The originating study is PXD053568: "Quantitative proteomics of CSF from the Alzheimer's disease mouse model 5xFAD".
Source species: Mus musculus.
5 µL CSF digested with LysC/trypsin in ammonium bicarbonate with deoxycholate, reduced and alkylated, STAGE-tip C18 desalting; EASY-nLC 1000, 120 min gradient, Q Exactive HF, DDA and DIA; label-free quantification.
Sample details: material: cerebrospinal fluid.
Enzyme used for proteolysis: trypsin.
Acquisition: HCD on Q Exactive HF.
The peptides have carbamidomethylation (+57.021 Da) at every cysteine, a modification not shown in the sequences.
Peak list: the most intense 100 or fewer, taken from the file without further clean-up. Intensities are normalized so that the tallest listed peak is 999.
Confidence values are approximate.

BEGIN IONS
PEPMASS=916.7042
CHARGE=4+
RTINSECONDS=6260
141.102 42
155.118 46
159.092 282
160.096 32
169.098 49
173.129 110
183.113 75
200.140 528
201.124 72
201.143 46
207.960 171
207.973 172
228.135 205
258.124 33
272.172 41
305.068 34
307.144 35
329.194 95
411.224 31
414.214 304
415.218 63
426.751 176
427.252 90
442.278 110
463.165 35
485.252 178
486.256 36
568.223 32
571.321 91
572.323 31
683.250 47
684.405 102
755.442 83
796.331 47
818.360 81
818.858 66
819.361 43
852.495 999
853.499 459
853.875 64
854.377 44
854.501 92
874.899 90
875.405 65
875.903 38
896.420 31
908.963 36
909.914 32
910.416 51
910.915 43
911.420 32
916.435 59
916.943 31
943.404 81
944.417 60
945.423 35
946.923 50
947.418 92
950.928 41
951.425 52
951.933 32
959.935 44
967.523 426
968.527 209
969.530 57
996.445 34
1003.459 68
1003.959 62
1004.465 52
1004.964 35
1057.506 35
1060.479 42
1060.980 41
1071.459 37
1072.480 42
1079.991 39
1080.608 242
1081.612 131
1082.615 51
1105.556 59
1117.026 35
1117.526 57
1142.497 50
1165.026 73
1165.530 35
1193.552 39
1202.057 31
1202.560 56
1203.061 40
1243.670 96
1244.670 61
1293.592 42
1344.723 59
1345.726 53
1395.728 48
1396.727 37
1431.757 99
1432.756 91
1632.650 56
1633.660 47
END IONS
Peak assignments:
ion	m/z
internal-AP-CO	141.102
W immonium	159.092
W immonium 13C	160.096
internal-AP	169.098
internal-LS-CO	173.129
internal-LS-H2O	183.113
a2	200.140
internal-LS	201.124
a2 13C	201.143
b2	228.135
internal-WA	258.124
y2	272.172
y3	329.194
internal-PALE	411.224
b3	414.214
b3 13C	415.218
y8++	426.751
internal-ALEL	427.252
y4	442.278
b4	485.252
b4 13C	486.256
y5	571.321
y5 13C	572.323
y6	684.405
y7	755.442
y8	852.495
y8 13C	853.499
y8 13C2	854.501
y9	967.523
y9 13C	968.527
y9 13C2	969.530
b19++	1060.479
b19++ 13C	1060.980
y10	1080.608
y10 13C	1081.612
y10 13C2	1082.615
b20++	1117.026
b20++ 13C	1117.526
b22-H2O++	1202.057
b22-NH3++	1202.560
b22-NH3++ 13C	1203.061
y11	1243.670
y11 13C	1244.670
y12	1344.723
y12 13C	1345.726
y13	1431.757
y13 13C	1432.756
Putative peptide: NLWAPVADTHEGHITSDM[Oxidation]QLSTYLDPALELGPR [0.98]
Mods: oxidation on M18 | Explained intensity: 69% | Bond coverage: 16 of 32 | Protein match: V-type proton ATPase subunit S1 (Atp6ap1, Q9R1Q9) | Position in protein: 49-81 | Measured neutral mass: 3662.788 Da